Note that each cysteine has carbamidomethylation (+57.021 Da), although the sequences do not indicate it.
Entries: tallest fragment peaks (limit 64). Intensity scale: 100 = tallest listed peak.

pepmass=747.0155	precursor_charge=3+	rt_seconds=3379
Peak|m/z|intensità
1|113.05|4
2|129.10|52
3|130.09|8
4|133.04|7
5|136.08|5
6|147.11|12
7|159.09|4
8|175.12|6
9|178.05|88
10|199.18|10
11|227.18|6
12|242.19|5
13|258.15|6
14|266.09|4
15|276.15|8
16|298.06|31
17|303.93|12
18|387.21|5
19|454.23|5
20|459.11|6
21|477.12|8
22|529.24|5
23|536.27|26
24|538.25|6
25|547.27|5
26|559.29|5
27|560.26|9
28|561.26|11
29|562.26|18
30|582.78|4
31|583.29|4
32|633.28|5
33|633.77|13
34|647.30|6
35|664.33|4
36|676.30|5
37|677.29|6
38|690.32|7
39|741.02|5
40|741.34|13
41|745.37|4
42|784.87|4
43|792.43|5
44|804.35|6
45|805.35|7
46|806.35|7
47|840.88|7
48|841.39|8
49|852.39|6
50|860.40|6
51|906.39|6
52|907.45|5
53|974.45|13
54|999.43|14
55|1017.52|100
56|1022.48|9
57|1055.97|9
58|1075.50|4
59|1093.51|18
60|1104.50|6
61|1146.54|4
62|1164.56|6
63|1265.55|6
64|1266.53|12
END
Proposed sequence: KLGEMWN(+0.98)NTAADDKQPYEK
Match confidence: 95%
Alternatives: -
Modified residues: deamidation on N7; Theoretical neutral mass: 2238.0263 Da; Backbone bonds with an ion: 16 of 18; Protein match: High mobility group protein B1 (Hmgb1, P63158)
Peaks accounted for: 129.10 is y1-H2O | 130.09 is y1-NH3 | 136.08 is imm. Y | 147.11 is y1 | 159.09 is imm. W | 242.19 is b2 | 258.15 is y2-H2O | 276.15 is y2 | 454.23 is y7++ | 529.24 is b9-H2O++ | 536.27 is y4 | 538.25 is b9++ | 547.27 is y9++ | 559.29 is b5 | 582.78 is y10++ | 583.29 is y10++ isotope | 647.30 is y5-NH3 | 664.33 is y5 | 690.32 is y12++ | 741.02 is precursor-H2O+++ | 741.34 is precursor-NH3+++ | 745.37 is b6 | 792.43 is y6 | 840.88 is y14++ | 852.39 is b15++ | 860.40 is b7 | 906.39 is y15++ | 907.45 is y7 | 974.45 is b8 | 999.43 is y17++ | 1022.48 is y8 | 1055.97 is y18++ | 1075.50 is b9 | 1093.51 is y9 | 1146.54 is b10 | 1164.56 is y10

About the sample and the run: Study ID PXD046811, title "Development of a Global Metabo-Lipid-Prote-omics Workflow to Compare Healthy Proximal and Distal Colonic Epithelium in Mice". Sample source (organism): Mus musculus. Conditions of this sample: genotype: wild type; health: healthy. Peptides were generated by digestion with trypsin. Instrument and fragmentation method: Q Exactive HF-X, HCD.